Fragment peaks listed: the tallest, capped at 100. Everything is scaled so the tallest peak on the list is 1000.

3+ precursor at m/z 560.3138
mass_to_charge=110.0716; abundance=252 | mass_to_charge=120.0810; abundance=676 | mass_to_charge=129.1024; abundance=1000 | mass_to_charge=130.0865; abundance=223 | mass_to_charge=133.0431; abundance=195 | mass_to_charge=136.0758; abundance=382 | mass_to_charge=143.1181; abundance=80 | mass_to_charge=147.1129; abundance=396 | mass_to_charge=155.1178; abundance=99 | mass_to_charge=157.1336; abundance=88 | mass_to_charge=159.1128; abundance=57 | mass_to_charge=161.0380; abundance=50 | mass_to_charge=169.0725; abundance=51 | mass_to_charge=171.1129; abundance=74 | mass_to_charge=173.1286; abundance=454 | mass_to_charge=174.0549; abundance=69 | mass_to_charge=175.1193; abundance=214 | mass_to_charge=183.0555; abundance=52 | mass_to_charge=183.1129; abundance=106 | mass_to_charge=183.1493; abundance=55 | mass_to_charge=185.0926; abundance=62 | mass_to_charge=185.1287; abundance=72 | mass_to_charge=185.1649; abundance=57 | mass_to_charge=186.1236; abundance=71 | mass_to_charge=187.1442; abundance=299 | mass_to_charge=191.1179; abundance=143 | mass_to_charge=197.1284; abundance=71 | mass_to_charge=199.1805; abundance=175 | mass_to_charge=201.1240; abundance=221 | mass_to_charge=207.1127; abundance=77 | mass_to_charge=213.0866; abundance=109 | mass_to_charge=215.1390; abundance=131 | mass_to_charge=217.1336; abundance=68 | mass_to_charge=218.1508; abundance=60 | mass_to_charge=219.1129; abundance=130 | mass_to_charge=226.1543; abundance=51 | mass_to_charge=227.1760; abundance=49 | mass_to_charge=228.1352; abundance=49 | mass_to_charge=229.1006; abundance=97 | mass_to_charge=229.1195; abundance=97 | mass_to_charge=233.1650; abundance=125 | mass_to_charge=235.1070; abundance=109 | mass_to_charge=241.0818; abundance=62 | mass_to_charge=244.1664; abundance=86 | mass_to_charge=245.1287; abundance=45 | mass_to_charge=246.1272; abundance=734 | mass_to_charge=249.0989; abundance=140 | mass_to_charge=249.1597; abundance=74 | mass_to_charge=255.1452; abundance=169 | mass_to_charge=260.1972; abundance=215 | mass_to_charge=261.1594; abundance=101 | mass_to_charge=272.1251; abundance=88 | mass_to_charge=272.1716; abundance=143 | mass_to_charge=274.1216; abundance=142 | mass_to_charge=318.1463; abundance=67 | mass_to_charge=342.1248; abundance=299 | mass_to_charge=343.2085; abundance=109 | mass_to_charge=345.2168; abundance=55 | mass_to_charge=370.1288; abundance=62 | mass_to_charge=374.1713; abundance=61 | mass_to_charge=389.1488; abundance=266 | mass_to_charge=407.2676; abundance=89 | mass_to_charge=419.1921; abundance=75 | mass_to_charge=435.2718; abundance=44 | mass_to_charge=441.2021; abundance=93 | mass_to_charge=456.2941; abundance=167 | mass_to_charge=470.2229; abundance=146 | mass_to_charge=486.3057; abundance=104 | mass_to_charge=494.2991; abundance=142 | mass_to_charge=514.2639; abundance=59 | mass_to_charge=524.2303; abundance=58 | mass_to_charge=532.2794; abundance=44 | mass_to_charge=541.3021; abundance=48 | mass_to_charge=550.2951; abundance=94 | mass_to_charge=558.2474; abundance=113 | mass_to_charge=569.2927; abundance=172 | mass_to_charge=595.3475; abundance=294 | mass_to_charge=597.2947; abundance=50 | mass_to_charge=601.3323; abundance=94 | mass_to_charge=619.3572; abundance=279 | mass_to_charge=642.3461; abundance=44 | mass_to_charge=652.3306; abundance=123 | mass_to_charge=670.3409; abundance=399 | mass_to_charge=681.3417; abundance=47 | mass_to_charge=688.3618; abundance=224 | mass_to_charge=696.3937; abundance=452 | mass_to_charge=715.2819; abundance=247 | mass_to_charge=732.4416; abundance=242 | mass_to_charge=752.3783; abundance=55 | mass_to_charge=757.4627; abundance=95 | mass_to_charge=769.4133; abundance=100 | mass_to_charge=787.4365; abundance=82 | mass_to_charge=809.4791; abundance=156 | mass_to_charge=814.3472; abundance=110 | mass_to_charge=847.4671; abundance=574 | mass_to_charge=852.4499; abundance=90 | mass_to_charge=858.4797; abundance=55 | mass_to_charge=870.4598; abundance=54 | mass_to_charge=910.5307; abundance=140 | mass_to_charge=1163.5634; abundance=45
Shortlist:
* TVKPDEVTLTTSFLK (prob. 0.99)
Cleavages seen: 11 of 14; Protein: Small ribosomal subunit protein mS29 (LOC118281813, A0A9R0DKL5); Residues: 258-272; Species: Spodoptera frugiperda
Matched peaks: {"F immonium": 120.0810, "y1-H2O": 129.1024, "y1-NH3": 130.0865, "y1": 147.1129, "a2": 173.1286, "b2-H2O": 183.1129, "b2": 201.1240, "y2": 260.1972, "y3": 407.2676, "int PDEV": 441.2021, "int KPDE": 470.2229, "y4": 494.2991, "b5": 541.3021, "y5": 595.3475, "a6": 642.3461, "b6-H2O": 652.3306, "b6": 670.3409, "y6": 696.3937, "b7-NH3": 752.3783, "b7": 769.4133, "y7": 809.4791, "b8-H2O": 852.4499, "b8": 870.4598, "y8": 910.5307}

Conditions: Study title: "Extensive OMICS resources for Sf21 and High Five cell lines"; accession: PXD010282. Species listed for the study: Spodoptera frugiperda and Trichoplusia ni. Experimental condition: strain: Sf21; material: cells; extract: tryptic peptides, high pH reversed-phase prefractionated; method: MaxQuant Andromeda peak list, HCD FTMS. Protein digestion was performed with trypsin. Processing: isotope clusters collapsed and converted to charge 1; other peaks left as measured.